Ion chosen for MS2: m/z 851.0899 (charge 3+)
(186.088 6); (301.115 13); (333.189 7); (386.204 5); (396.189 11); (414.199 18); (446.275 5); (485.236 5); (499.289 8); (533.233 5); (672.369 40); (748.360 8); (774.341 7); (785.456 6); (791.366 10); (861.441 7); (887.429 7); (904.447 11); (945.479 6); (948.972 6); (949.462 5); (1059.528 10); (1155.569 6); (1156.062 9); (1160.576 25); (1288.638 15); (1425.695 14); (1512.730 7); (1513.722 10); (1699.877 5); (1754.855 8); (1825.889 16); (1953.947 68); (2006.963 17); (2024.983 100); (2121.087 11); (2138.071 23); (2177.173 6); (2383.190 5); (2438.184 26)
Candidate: IGAGDIAGAAELSHQTNC(+57.02)LPEITGR (99%)
Modified residues: carbamidomethylation on C18; Chemical formula: C106H175N33O38S; Theoretical neutral mass: 2550.2496 Da; Precursor error: -0.7 ppm; Share of listed intensity explained: 86%; Source protein: Formate-dependent uric acid utilization protein AegA (aegA, A0A7H8UFA5); Neutral mass: 2550.248 Da; Order not fixed by the main ion series: G2-A3, G4-D5, E11-L12, P20-E21, T23-R25
Fragment ions: 186.088 = int GAG; 301.115 = int GAGD; 333.189 = y3; 386.204 = a5; 396.189 = b5-18; 414.199 = b5; 446.275 = y4; 672.369 = y6; 748.360 = y13-17^2+; 785.456 = y7; 904.447 = y16-18^2+; 945.479 = y8; 948.972 = y17^2+; 1059.528 = y9; 1155.569 = y22^2+; 1156.062 = y22^2+ 13C; 1160.576 = y10; 1288.638 = y11; 1425.695 = y12; 1512.730 = y13; 1513.722 = y13 13C; 1754.855 = y15; 1825.889 = y16; 1953.947 = y18; 2006.963 = y19-18; 2024.983 = y19; 2138.071 = y20; 2438.184 = y24

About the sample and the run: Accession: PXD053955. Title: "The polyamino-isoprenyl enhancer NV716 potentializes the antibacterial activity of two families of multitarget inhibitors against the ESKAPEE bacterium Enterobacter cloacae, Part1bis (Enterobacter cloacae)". Species sampled: Enterobacter cloacae. The peptides result from digestion with trypsin. Instrument = Q Exactive Plus. Processing: isotope clusters collapsed and converted to charge 1; other peaks left as measured.